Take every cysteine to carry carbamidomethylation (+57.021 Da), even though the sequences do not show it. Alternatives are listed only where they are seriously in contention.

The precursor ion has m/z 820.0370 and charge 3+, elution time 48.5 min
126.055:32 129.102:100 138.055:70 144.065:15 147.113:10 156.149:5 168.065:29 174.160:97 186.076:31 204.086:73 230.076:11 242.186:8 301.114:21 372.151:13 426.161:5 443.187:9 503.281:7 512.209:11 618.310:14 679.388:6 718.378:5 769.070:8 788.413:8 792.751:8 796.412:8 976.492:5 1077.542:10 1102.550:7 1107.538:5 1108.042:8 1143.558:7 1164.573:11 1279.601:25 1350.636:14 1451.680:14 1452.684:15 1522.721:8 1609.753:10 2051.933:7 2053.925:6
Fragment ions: y1-H2O (129.102), ox HexNAc fragment (138.055), ox HexNAc fragment (144.065), y1 (147.113), ox HexNAc-2H2O (168.065), ox HexNAc-H2O (186.076), ox HexNAc (204.086), b2 (230.076), b3 (301.114), b4 (372.151), b5-NH3 (426.161), b5 (443.187), y4 (503.281), b6-H2O (512.209), y5 (618.310), y7 (788.413), y9 (976.492), y10 (1077.542), y11 (1164.573), y12 (1279.601), y13 (1350.636), y14 (1451.680), y14 13C (1452.684), y15 (1522.721), y16 (1609.753), Y0 (2051.933)
Match: DNAAASATADSTTSAVDQLDK with O-linked sugar of composition HexNAc2 (+406.159 Da); the site is not settled (probable, 90%)
Measured neutral mass: 2457.089 Da

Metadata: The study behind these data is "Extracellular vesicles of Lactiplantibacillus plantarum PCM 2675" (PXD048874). Recorded for this sample: organism: Lactiplantibacillus plantarum; strain: PCM 2675; material: extracellular vesicles; medium: MRS agar. The digest was prepared with trypsin. Measurements were performed with Q Exactive HF as the instrument.